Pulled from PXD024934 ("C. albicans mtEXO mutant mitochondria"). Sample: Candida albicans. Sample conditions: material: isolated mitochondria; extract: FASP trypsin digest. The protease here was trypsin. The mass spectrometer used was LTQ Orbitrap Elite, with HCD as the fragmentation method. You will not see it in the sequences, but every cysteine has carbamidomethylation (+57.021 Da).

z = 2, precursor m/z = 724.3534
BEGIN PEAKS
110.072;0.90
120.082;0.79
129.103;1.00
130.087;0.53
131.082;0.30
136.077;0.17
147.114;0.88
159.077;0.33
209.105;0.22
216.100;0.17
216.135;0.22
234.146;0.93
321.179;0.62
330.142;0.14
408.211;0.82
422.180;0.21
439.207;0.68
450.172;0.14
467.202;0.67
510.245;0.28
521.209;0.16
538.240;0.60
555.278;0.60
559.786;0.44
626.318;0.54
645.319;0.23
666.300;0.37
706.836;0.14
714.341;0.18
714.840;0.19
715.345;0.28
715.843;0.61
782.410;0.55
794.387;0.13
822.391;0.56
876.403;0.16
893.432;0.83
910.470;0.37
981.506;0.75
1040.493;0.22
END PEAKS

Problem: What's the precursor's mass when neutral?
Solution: In daltons, 1446.692, from (m/z − 1.00728) × 2.

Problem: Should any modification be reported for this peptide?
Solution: None to report.

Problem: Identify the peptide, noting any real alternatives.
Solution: SAGNHAQGVAFSSSK (99%)

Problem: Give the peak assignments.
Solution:
- y1-H2O, 129.103
- y2, 234.146
- H immonium, 110.072
- y1, 147.114
- b10, 893.432
- y4, 408.211
- F immonium, 120.082
- y10, 981.506
- a5, 439.207
- b5, 467.202
- y3, 321.179
- precursor-NH3++, 715.843
- y5, 555.278
- b6, 538.240
- b9, 822.391
- y8, 782.410
- y6, 626.318
- y1-NH3, 130.087
- y11++, 559.786
- y9, 910.470
- b7, 666.300
- b2, 159.077
- a2, 131.082
- precursor-H2O++, 715.345
- a6, 510.245
- y13++, 645.319
- y2-H2O, 216.135
- b11, 1040.493
- int. HA, 209.105
- b3, 216.100
- b10-NH3, 876.403
- b6-NH3, 521.209
- b5-NH3, 450.172
- b4, 330.142

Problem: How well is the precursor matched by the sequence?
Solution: +4.9 ppm, based on a calculated m/z of 724.3499.